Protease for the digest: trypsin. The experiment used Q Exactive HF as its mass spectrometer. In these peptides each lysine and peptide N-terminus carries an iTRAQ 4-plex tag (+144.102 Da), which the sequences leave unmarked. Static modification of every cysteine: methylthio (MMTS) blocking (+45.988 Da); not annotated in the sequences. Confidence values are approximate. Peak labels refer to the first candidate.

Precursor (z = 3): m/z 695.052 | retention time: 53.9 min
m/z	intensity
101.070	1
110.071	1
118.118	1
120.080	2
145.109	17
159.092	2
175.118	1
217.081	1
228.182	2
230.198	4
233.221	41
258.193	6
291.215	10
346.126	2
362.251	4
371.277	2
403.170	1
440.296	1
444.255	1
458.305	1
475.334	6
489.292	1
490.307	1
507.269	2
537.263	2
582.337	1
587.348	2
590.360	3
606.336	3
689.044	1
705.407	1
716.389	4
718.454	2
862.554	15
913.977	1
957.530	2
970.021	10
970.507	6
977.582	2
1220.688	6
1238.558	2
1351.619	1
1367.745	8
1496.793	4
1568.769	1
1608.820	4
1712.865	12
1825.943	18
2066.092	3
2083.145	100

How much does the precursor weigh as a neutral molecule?
Take the m/z, subtract 1.00728, multiply what remains by 3, and you get 2082.134 Da.

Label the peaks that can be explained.
291.22	y1
362.25	y2
475.33	y3
590.36	y4
862.55	y5
977.58	y6
489.29	y6²⁺
582.34	y7²⁺
1220.69	y8
1367.75	y9
1496.79	y10
1712.87	y12
1825.94	y13
258.19	b1
371.28	b2
458.31	b3
587.35	b4
716.39	b5
1608.82	b11
440.30	b3-H2O
230.20	a1
689.04	precursor-H2O³⁺
2083.15	precursor
346.13	internal SEE
120.08	imm. F
159.09	imm. W
145.11	tag ion

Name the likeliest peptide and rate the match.
1. ILSEEFGWDKDLAK, probability 99%